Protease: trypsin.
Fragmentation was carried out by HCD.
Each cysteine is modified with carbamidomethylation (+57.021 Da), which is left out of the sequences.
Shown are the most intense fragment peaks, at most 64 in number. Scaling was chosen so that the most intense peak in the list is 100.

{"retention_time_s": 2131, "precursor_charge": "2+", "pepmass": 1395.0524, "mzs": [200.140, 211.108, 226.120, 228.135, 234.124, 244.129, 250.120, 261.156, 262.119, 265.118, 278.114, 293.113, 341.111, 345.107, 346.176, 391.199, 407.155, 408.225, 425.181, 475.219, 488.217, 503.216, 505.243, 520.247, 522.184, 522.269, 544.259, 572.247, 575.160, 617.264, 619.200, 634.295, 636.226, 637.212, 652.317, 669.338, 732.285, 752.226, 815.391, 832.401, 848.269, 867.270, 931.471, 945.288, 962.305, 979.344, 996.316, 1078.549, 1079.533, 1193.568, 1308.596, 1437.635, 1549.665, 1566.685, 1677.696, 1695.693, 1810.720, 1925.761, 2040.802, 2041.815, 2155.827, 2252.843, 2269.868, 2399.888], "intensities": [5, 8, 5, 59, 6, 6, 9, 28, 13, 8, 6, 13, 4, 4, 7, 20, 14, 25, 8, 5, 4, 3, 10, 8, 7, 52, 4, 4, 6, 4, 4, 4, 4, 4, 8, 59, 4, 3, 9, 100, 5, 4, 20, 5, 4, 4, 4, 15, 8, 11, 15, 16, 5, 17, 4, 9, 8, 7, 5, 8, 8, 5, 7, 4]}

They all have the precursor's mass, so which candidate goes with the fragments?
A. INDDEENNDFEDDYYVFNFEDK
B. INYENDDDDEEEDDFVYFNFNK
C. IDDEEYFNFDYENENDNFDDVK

B, that is, INYENDDDDEEEDDFVYFNFNK. Compare the matched b and y ions: 1 for A, 18 for B and 0 for C.

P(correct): 90%
Explained peaks: a2+ at 200.140; b2-NH3+ at 211.108; b2+ at 228.135; int. FN-CO at 234.124; y2-NH3+ at 244.129; int. NY-CO at 250.120; y2+ at 261.156; int. FN at 262.119; int. YE-CO at 265.118; int. NY at 278.114; int. YE at 293.113; int. NDD at 345.107; b3+ at 391.199; int. NYE at 407.155; y3+ at 408.225; int. YFN at 425.181; b4-NH3+ at 503.216; y4-NH3+ at 505.243; b4+ at 520.247; int. YEND at 522.184; y4+ at 522.269; b5-NH3+ at 617.264; y5-NH3+ at 652.317; y5+ at 669.338; b6-NH3+ at 732.285; y6+ at 832.401; y7+ at 931.471; y8+ at 1078.549; y9+ at 1193.568; y10+ at 1308.596; y11+ at 1437.635; y12-NH3+ at 1549.665; y12+ at 1566.685; y13-H2O+ at 1677.696; y15+ at 1925.761; y16+ at 2040.802; y16+ 13C at 2041.815; y17+ at 2155.827; y18-NH3+ at 2252.843; y18+ at 2269.868